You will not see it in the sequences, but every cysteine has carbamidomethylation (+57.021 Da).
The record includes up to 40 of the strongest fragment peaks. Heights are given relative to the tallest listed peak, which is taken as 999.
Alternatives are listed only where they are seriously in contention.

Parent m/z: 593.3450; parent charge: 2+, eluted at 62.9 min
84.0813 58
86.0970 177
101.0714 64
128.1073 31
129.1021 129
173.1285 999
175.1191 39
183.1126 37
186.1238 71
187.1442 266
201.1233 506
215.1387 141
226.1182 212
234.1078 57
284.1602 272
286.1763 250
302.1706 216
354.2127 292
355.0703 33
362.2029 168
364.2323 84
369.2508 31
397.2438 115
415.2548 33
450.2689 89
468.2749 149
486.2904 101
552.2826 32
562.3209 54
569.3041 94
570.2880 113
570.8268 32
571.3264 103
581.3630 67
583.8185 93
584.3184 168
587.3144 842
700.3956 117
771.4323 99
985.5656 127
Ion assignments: imm(K-NH3) = 84.0813, imm(L/I) = 86.0970, imm(Q) = 101.0714, a2 = 173.1285, b2-H2O = 183.1126, internal TI-CO = 187.1442, b2 = 201.1233, internal TI = 215.1387, internal PQ = 226.1182, y2 = 234.1078, b3-H2O = 284.1602, internal TIA = 286.1763, b3 = 302.1706, internal PQK = 354.2127, y3 = 362.2029, b4-H2O = 397.2438, b4 = 415.2548, b5 = 486.2904, y5-H2O = 569.3041, y5-NH3 = 570.2880, b6-H2O = 581.3630, y5 = 587.3144, y6 = 700.3956, y7 = 771.4323, y9 = 985.5656
Candidate: TVTIAIPQKNT (confident, 99%)
Formula: C52H92N14O17; Precursor error: -0.9 ppm; Share of listed intensity explained: 83%; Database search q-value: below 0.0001; Source protein: Aldehyde dehydrogenase domain-containing protein (NEMVEDRAFT_v1g179476, A7RLS5); Protein positions: 513-523; Species: Nematostella vectensis; Order taken from the database: T1-V2, P7-Q8, N10-T11

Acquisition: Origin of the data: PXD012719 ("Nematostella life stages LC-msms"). The sample was prepared from Nematostella vectensis. The peptides come from proteins digested with trypsin. Instrument: Q Exactive, HCD.